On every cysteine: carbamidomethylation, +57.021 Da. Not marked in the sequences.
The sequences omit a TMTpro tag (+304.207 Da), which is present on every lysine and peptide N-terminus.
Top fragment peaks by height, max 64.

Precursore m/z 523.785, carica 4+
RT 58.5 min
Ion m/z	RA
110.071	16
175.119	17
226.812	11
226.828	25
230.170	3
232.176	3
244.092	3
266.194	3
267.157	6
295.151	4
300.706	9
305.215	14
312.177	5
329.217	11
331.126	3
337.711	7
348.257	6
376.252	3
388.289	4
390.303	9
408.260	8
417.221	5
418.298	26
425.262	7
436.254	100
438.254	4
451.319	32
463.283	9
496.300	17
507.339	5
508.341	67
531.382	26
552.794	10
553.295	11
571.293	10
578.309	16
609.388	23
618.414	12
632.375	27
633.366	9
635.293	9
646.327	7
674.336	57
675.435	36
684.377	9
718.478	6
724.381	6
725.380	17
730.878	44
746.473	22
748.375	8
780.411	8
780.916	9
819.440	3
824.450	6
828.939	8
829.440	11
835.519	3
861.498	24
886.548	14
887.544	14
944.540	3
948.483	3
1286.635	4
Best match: MPVLGADREWHAIHR, probability 99%
Calculated mass: 2091.1121 Da
Intensity explained: 42%
Bonds covered: 11 of 14
Measured neutral mass: 2091.111 Da
Matched peaks: y1 = 175.119; y2 = 312.177; y3 = 425.262; y4 = 496.300; y6 = 819.440; y7 = 948.483; y8(2+) = 552.794; y11(2+) = 674.336; y12(2+) = 730.878; y13(2+) = 780.411; y14(2+) = 828.939; b1 = 436.254; b3 = 632.375; y2-17 = 295.151; a1 = 408.260; int GAD = 244.092; int PVLGAD = 553.295; Imm-H = 110.071; whole tag = 305.215; y13(2+) M+1 = 780.916; y14(2+) M+1 = 829.440
Probably mixed in: ILSGADTTGK/3 at m/z 524.31, with y1 = 451.319; y2 = 508.341; b2 = 531.382; y3 = 609.388; b3 = 618.414; b4 = 675.435; b5 = 746.473; b6 = 861.498

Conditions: Digestion was done with trypsin. Recorded on Orbitrap Fusion Lumos.